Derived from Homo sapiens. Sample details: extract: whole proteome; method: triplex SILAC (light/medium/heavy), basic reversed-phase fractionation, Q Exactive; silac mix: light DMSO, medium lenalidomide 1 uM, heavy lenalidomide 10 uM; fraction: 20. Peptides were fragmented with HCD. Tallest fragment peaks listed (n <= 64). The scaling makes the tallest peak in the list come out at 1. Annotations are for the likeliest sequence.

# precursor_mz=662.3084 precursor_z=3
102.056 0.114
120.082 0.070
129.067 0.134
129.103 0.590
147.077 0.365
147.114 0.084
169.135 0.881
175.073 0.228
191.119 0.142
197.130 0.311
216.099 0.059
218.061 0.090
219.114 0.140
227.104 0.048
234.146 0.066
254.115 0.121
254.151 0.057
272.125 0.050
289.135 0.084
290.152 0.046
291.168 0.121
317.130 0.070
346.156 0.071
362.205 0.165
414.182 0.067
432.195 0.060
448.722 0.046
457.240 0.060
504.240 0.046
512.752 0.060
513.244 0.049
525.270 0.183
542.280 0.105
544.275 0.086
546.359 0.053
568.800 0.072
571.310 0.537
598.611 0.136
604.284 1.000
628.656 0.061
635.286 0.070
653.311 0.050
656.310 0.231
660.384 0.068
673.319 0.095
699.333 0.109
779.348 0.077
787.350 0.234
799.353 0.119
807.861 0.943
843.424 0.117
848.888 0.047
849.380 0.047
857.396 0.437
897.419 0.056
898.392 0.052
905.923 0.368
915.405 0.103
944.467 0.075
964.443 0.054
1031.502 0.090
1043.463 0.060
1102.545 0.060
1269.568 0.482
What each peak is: y1 +K = 147.114 | y2 +S = 234.146 | y3 +G = 291.168 | y4 +A = 362.205 | y5 +Y = 525.270 | y6 +M = 656.310 | y7 +M = 787.350 | y8 +Q = 915.405 | y9 +Q = 1043.463 | y11 +PE = 1269.568 | y11^2+ = 635.286 | y12^2+ +K = 699.333 | y13^2+ +C(cam) = 779.348 | y14^2+ +G = 807.861 | y15^2+ +V = 857.396 | y16^2+ +P = 905.923 | y16^3+ = 604.284 | b2 +SS = 175.073 | b3 +P = 272.125 | y1-H2O = 129.103 | y8-NH3 = 898.392 | y14-NH3^2+ = 799.353 | y15-NH3^2+ = 848.888 | y16-NH3^2+ = 897.419 | b3-H2O = 254.115 | a2 = 147.077 | AG internal = 129.067 | PV-CO internal = 169.135 | PV internal = 197.130 | AGS internal = 216.099 | GC(cam) internal = 218.061 | PE internal = 227.104 | PVG internal = 254.151 | C(cam)K internal = 289.135 | VGC(cam) internal = 317.130 | GC(cam)K internal = 346.156 | PVGC(cam) internal = 414.182 | PVGC(cam)K internal = 542.280 | Imm-E = 102.056
Possible sequences:
1. SSPVGC(cam)KPEQQMMYAGSK (prob. 99%)
Modified residues: carbamidomethylation on C6; Calculated monoisotopic mass: 1983.8853 Da; Bond coverage: 15 of 17; Residues whose order the peaks leave open: P8-E9